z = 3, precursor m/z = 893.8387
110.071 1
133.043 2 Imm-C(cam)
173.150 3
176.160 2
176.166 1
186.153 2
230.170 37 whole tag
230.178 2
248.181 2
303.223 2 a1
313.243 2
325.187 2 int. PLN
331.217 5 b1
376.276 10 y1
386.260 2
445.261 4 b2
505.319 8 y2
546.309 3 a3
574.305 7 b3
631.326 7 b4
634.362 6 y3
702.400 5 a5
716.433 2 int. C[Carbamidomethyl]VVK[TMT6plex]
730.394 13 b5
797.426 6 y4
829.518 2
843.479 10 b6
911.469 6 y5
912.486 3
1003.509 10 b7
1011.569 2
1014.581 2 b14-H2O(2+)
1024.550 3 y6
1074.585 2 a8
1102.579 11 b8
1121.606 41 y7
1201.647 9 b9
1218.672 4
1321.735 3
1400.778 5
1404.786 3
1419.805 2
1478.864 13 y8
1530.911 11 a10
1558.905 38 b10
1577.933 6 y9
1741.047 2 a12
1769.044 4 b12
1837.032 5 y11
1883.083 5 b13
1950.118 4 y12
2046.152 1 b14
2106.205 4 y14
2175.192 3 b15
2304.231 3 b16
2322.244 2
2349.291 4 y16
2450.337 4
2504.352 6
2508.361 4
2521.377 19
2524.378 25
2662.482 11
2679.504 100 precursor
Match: [TMT6plex]-TNEGVLC[Carbamidomethyl]VVK[TMT6plex]PLNYEEK[TMT6plex]
Probability: 0.99
Elemental formula: C111[13C]12H202N25[15N]3O35S | Calculated monoisotopic mass: 2678.4922 Da | Mass error: +0.8 ppm | Matched intensity: 79% | Cleavages seen: 16 of 16 | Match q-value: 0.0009 | Protein: Desmocollin-2 (DSC2, Q02487) | Location: 412-428 | Neutral mass: 2678.494 Da

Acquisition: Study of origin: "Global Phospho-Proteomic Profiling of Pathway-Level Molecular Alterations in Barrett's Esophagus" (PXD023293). The sample analysed here came from Homo sapiens. Pilot study mapping proteome and phosphoproteome changes in Barrett's esophagus lesions versus paired adjacent normal squamous tissue and biopsies from non-Barrett's patients. Two cohorts of ten biopsies each (discovery, deeply fractionated; validation, shallow) were TMT-multiplexed, with phosphopeptide enrichment. The digesting enzyme was trypsin. The data come from Q Exactive HF-X. The peak lists were processed by MaxQuant, which moves fragments of known charge to their 1+ m/z.